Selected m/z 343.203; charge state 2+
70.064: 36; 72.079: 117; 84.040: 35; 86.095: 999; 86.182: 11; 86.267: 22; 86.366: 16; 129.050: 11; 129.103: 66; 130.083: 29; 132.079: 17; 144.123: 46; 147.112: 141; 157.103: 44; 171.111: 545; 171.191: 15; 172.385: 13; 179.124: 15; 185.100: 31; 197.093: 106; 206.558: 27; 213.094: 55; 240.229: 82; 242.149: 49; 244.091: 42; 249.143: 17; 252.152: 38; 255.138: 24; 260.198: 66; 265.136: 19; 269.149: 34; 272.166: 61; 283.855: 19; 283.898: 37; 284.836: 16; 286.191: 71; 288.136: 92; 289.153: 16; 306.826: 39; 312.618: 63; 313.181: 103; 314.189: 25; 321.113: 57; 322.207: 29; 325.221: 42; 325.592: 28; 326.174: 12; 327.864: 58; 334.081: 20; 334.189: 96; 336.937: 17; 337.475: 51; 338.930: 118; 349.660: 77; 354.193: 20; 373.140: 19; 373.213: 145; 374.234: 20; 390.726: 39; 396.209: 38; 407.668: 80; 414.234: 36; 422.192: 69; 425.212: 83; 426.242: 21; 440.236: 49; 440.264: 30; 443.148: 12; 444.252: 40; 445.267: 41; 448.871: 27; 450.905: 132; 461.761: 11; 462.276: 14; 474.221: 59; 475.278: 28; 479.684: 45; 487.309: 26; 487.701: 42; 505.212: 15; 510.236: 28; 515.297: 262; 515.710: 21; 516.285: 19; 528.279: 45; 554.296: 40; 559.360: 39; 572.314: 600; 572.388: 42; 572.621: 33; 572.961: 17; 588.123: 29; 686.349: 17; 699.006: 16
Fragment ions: y(2) 272.166, y(3) 373.213, y(4) 444.252, y(5) 515.297, y(6) 572.314, b(2) 171.111, b(3) 242.149, b(4) 313.181, b(5) 414.234, y(4)-18 426.242, y(5)-18(2+) 249.143, y(6)-18 554.296, imm. P 70.064, imm. L/I 86.095
First choice: IGAATPR, high
Mods: none
Molecular formula: C29H52N10O9
Calculated mass: 684.3919 Da
Matched intensity: 47%
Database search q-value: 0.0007
Residues whose order the peaks leave open: P6-R7

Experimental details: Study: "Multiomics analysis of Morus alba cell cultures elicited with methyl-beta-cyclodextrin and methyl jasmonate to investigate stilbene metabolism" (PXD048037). The specimen is from Morus alba. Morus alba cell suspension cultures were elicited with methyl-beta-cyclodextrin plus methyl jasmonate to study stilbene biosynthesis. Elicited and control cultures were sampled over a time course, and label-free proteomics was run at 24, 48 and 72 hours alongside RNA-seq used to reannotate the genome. Proteolysis: trypsin. Setup: 6550 iFunnel Q-TOF LC/MS, CID.